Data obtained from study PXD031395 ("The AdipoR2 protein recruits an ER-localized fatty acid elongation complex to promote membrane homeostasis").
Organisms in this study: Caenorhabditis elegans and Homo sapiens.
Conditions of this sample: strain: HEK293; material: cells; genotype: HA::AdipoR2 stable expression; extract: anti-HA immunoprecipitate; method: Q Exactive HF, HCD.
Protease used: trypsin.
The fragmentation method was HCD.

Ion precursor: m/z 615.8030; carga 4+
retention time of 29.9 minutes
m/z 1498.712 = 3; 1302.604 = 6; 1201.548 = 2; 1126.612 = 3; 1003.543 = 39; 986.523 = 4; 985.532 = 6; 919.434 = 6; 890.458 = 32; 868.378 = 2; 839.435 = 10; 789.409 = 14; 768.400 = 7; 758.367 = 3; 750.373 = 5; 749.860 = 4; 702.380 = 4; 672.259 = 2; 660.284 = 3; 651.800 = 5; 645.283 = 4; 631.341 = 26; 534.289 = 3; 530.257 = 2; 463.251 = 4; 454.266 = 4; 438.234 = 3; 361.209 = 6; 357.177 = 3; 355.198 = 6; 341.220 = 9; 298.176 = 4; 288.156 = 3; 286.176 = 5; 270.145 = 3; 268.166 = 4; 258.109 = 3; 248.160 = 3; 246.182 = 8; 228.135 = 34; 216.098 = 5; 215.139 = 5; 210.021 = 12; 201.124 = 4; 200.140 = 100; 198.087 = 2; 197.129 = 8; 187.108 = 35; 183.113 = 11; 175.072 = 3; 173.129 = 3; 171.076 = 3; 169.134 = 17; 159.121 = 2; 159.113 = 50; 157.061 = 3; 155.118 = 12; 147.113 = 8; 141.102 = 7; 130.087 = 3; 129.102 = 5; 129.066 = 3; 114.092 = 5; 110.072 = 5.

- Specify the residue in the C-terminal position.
  Lysine, K.

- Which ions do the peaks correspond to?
  110.072 imm(H) | 129.102 y1-H2O | 130.087 y1-NH3 | 147.113 y1 | 159.113 a2 | 187.108 b2 | 248.160 y2 | 268.166 b3-H2O | 270.145 int. PAT | 286.176 b3 | 288.156 int. SVT | 298.176 int. PVT | 355.198 b4-H2O | 454.266 b5-H2O | 463.251 y4 | 534.289 y5 | 631.341 y6 | 651.800 y12++ | 660.284 int. PVTC[+45.9877]NV | 749.860 y14++ | 768.400 y7 | 839.435 y8 | 1201.548 y11 | 1302.604 y12 | 1498.712 y14

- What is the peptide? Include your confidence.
  SVVSVTSSSQPVTC[+45.9877]NVAHPATNTK (secure, 99%)